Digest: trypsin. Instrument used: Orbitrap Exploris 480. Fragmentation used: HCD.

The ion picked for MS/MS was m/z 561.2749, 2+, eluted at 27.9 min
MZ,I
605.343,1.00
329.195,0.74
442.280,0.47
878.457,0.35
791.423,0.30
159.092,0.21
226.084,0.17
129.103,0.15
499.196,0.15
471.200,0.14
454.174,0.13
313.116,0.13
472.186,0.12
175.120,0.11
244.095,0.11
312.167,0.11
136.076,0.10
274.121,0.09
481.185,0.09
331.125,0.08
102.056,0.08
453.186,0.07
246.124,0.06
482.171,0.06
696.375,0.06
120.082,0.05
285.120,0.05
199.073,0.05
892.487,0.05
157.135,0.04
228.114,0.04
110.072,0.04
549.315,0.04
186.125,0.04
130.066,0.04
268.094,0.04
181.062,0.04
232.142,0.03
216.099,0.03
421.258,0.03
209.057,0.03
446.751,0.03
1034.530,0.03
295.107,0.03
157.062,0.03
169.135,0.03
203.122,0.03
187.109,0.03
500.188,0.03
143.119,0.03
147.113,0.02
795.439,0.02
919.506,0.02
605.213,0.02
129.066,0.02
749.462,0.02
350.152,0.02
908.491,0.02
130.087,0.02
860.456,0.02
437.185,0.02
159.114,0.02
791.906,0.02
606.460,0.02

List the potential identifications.
ENSWYLPGR
Certainty: 99%

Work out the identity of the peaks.
y5 = 605.343; y3 = 329.195; y4 = 442.280; y7 = 878.457; y6 = 791.423; immonium W = 159.092; b2-H2O = 226.084; b4-H2O = 499.196; b3-H2O = 313.116; y1 = 175.120; b2 = 244.095; y3-NH3 = 312.167; immonium Y = 136.076; SW internal = 274.121; b3 = 331.125; a1 = 102.056; SW-CO internal = 246.124; y2 = 232.142; a2 = 216.099; WY internal = 350.152; SWY internal = 437.185
Probably mixed in: VSEGKFDEQLQVFR (3+, m/z 561.29): b2 = 187.109; y3 = 421.258; y4 = 549.315; y7 = 919.506; y8 = 1034.530